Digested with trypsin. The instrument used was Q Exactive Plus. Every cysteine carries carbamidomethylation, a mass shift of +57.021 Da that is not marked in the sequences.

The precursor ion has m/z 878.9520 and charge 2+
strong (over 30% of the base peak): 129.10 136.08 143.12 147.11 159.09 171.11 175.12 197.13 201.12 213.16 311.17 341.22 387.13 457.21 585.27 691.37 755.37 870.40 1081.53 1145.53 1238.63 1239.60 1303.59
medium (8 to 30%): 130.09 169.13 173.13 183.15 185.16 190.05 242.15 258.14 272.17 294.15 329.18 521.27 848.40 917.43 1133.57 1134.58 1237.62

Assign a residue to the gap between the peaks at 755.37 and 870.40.
The gap is 115.03, which matches aspartate (D), residue mass 115.03.

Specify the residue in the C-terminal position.
K = lysine.

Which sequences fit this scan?
1. AVIGLSAFQDGLGAYM[Oxidation]K: 99%

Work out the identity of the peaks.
[(147.11, "y1"), (294.15, "y2"), (457.21, "y3"), (585.27, "y5"), (755.37, "y7"), (870.40, "y8"), (1145.53, "y10"), (1303.59, "y12"), (171.11, "b2"), (341.22, "b4"), (129.10, "y1-18"), (130.09, "y1-17"), (521.27, "y5-64"), (1081.53, "y10-64"), (1239.60, "y12-64"), (143.12, "a2"), (173.13, "int. LS-28"), (185.16, "int. VI-28"), (201.12, "int. LS"), (213.16, "int. VI"), (242.15, "int. LGA"), (258.14, "int. GLS"), (329.18, "int. GLSA"), (136.08, "immonium Y")]

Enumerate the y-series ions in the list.
y1, y2, y3, y5, y7, y8, y10 and y12.